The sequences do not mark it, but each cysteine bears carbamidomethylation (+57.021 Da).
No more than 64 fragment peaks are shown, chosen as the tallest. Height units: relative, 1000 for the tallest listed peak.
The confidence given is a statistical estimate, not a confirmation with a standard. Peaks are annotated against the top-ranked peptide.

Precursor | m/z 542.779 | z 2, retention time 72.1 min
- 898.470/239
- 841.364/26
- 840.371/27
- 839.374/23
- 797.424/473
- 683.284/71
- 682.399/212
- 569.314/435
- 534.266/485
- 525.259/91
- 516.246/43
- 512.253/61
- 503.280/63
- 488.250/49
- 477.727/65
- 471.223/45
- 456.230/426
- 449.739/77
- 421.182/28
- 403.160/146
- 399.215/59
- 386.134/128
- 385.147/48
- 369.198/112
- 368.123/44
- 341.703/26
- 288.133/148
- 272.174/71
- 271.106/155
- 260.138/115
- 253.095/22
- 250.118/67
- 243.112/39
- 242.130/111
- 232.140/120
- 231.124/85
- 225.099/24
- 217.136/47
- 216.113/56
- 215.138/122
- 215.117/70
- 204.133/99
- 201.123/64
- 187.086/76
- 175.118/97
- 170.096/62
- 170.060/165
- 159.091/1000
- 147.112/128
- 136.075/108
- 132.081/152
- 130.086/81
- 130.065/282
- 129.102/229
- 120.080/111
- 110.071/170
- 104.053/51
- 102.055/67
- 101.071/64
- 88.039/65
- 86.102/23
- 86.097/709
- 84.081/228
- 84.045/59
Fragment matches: imm(W) (159.091); imm(L/I) (86.097); precursor-17^2+ (534.266); y7 (797.424); y5 (569.314); y4 (456.230); y8 (898.470); y6 (682.399); imm(H) (110.071); b2 (288.133); b3 (403.160); y2 (232.140); a2 (260.138); y3 (369.198); y1 (175.118); y8^2+ (449.739); imm(D) (88.039); internal LS (201.123); y7^2+ (399.215); a4 (488.250); b3-18 (385.147); b4 (516.246); y6^2+ (341.703); internal SH (225.099)
Proposed sequence: WTDILSHGR, probability 0.99
PTMs: none; Chemical formula: C48H73N15O14; Intensity explained: 60%; Backbone bonds with an ion: 8 of 8; Source protein: Chromodomain-helicase-DNA-binding protein 7 (CHD7, Q9P2D1); Organism: Homo sapiens; Order not shown by the fragments: none

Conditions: Species of origin: Homo sapiens. Recorded for this sample: strain: K562; treatment: none (nuclear proteome); extract: nuclear extract, FASP digest; method: label-free, SAX fractionation; fraction: SAX pH 8. The digest was prepared with trypsin. Fragmentation = HCD.